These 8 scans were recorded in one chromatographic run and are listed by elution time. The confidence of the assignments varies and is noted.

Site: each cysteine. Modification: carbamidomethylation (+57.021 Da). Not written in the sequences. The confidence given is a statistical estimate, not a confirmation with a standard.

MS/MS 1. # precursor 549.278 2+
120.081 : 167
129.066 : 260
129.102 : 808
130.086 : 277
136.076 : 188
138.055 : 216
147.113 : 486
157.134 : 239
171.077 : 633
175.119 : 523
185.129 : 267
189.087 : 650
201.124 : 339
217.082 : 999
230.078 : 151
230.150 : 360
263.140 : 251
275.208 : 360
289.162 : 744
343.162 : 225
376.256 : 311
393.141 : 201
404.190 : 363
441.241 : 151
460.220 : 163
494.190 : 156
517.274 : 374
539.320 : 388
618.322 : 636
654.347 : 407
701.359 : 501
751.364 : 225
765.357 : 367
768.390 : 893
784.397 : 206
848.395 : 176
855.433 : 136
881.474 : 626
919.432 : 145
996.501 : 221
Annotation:
129.102 y1-H2O
130.086 y1-NH3
136.076 imm. Y
147.113 y1
189.087 a2
217.082 b2
230.078 int. ND
230.150 int. TK
275.208 y2
343.162 int. DLN
376.256 y3
393.141 int. NDY
441.241 y7 2+
494.190 int. NDYT
539.320 y4
654.347 y5
751.364 y6-NH3
768.390 y6
881.474 y7
996.501 y8
Proposed sequence: TDLNDYTKK (99%)
Molecular formula: C47H76N12O18
Matched intensity: 55%
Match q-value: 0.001
Species: Fusobacterium nucleatum
Precursor neutral mass: 1096.541 Da
Residues the ladder does not order: none
Probable second peptide in the scan: IAM[Oxidation]M[Oxidation]TLDGGR (2+), giving y1 175.119, b2 185.129, y3 289.162, y4 404.190, y5 517.274, y6 618.322, y7 765.357

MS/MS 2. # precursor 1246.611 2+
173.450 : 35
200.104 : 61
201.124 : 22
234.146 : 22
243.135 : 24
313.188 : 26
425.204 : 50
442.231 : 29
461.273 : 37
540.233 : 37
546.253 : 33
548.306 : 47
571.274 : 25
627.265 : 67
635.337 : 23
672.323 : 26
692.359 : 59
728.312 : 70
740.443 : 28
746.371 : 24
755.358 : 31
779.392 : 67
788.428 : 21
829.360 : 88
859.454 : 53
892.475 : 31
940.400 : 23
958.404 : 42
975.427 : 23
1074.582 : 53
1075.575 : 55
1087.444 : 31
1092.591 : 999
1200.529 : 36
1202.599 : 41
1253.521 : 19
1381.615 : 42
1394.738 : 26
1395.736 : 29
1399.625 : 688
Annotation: -
Proposed sequence: unidentified
Precursor neutral mass: 2491.207 Da

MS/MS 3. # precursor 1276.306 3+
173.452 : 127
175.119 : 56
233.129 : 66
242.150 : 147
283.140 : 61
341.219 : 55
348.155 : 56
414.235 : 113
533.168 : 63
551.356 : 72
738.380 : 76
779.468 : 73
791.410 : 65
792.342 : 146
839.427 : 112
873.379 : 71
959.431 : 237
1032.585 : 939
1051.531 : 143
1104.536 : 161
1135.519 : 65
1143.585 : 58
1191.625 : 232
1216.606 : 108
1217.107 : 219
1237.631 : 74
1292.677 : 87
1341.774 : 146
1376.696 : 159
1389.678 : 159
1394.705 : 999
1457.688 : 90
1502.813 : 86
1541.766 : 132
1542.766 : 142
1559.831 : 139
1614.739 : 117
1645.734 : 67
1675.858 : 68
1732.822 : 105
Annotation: -
Proposed sequence: none found
Precursor neutral mass: 3825.896 Da

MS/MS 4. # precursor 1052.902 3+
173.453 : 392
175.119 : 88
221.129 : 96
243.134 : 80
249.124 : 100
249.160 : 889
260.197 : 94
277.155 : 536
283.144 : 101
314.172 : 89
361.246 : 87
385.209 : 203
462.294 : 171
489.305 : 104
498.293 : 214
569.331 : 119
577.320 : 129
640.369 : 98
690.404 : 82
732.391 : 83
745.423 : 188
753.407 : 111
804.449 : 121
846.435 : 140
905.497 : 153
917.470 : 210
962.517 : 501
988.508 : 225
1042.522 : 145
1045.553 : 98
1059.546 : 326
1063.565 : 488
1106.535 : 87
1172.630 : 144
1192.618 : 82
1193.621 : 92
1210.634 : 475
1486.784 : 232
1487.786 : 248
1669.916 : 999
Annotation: -
Proposed sequence: no confident match
Precursor neutral mass: 3155.684 Da

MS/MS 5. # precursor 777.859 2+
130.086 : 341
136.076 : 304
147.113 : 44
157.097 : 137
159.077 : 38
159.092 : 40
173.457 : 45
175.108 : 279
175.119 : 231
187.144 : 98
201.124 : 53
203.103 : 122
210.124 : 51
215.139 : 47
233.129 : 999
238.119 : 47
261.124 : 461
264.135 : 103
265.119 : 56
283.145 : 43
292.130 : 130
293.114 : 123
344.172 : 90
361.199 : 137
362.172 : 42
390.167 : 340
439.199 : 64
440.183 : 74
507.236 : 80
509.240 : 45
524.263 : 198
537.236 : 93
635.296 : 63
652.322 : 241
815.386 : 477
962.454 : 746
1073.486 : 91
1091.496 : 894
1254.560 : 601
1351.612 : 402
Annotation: -
Proposed sequence: unidentified
Precursor neutral mass: 1553.703 Da
Some peaks fit a peptide that may have been co-isolated: TTPYEFYQYWR (2+), giving y1 175.119, b2 203.103, y2 361.199, y3 524.263, y4 652.322, y5 815.386, y6 962.454, y7 1091.496, y8 1254.560, y9 1351.612

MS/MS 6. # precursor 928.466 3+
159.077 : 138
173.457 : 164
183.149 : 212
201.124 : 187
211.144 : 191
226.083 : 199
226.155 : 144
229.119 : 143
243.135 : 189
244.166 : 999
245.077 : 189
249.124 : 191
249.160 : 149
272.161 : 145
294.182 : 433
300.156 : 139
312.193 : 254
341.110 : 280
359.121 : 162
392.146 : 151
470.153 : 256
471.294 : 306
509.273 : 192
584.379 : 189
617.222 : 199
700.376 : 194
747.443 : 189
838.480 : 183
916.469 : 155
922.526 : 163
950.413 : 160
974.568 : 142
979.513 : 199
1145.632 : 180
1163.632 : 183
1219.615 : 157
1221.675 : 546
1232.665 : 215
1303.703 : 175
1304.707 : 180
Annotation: -
Proposed sequence: not identified
Precursor neutral mass: 2782.376 Da
Some peaks fit a peptide that may have been co-isolated: ENDEFITTPITFAASGNGGLYLGGIPK (3+), giving y2 244.166, b3 359.121, y5 471.294, y6 584.379, y7 747.443, b8 950.413, y10 974.568, y12 1145.632, y13 1232.665, y14 1303.703

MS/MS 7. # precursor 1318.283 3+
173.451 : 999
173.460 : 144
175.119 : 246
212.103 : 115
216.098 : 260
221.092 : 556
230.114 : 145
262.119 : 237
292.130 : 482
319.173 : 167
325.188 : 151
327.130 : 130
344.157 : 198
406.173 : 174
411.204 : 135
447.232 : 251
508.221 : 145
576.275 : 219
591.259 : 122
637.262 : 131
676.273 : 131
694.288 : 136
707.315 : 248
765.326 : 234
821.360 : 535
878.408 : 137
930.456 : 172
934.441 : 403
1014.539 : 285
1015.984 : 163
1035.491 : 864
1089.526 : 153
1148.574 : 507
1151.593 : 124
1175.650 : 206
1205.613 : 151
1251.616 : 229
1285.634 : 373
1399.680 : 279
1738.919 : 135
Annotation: -
Proposed sequence: not identified
Precursor neutral mass: 3951.827 Da

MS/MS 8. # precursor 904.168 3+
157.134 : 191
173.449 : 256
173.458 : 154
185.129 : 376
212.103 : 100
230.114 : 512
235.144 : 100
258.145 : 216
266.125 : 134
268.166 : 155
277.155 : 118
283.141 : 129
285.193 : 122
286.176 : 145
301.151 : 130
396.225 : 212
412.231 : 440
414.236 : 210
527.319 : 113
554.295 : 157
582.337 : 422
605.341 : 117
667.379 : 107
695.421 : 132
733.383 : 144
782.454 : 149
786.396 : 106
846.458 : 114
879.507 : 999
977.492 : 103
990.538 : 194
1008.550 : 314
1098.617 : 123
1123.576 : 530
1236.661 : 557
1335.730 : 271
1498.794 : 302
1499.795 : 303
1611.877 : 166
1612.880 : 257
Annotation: -
Proposed sequence: unassigned
Precursor neutral mass: 2709.482 Da
Some peaks fit a peptide that may have been co-isolated: LATQIGSGLTGVLYVLDEPSIGLHQK (3+), giving b2 185.129, b3 286.176, y3 412.231, b4 414.236, b5 527.319, y5 582.337, y6 695.421, y7 782.454, y8 879.507, y9 1008.550, b12 1098.617, y10 1123.576, y11 1236.661, y12 1335.730, y13 1498.794, y14 1611.877

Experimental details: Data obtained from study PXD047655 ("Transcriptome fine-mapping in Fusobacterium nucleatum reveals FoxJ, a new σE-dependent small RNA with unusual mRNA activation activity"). In terms of species, the sample is from Fusobacterium nucleatum subsp. nucleatum ATCC 23726. Recorded for this sample: strain: ATCC 23726; material: cells; genome: NZ_CP028109.1. Digestion enzyme: trypsin. Fragmentation: HCD; instrument: Orbitrap Fusion.